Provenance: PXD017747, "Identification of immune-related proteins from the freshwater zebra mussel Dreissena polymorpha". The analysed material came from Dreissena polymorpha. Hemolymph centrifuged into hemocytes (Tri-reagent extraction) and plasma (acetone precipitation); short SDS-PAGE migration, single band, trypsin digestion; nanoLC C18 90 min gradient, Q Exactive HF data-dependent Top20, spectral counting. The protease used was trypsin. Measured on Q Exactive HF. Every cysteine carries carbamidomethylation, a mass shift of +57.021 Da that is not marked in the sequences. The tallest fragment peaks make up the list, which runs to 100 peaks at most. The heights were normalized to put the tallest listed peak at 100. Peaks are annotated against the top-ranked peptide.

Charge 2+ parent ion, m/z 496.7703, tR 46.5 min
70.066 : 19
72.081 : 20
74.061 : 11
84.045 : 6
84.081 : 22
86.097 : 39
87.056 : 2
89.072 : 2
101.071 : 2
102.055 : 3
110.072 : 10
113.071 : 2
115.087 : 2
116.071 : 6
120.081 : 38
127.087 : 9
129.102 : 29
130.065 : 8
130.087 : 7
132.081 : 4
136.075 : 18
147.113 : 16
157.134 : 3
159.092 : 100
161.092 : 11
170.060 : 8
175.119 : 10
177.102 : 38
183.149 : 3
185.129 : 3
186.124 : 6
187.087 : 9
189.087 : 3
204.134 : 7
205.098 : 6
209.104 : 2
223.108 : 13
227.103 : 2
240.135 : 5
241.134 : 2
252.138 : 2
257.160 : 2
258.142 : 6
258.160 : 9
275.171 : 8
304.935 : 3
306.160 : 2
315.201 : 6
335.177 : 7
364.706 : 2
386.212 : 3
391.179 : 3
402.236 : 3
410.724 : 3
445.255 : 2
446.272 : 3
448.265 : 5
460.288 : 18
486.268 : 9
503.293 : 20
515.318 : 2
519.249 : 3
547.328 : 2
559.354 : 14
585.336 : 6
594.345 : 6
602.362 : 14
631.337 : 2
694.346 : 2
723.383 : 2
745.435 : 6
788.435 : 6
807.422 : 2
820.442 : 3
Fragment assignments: 147.113 -> y1 | 275.171 -> y2 | 446.272 -> y3 | 503.293 -> y4 | 602.362 -> y5 | 788.435 -> y6 | 205.098 -> b2 | 391.179 -> b3 | 129.102 -> y1-H2O | 130.087 -> y1-NH3 | 257.160 -> y2-H2O | 258.142 -> y2-NH3 | 486.268 -> y4-NH3 | 585.336 -> y5-NH3 | 386.212 -> y6-NH3^2+ | 187.087 -> b2-H2O | 177.102 -> a2 | 72.081 -> immonium V | 84.045 -> immonium Q-NH3 | 84.081 -> immonium K-NH3 | 101.071 -> immonium Q | 120.081 -> immonium F | 159.092 -> immonium W
Leading candidate: GFWVGK[+43.0058]QK (0.90)
Molecular formula: C47H69N13O11
Error: +2.1 ppm
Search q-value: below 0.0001
Precursor neutral mass: 991.526 Da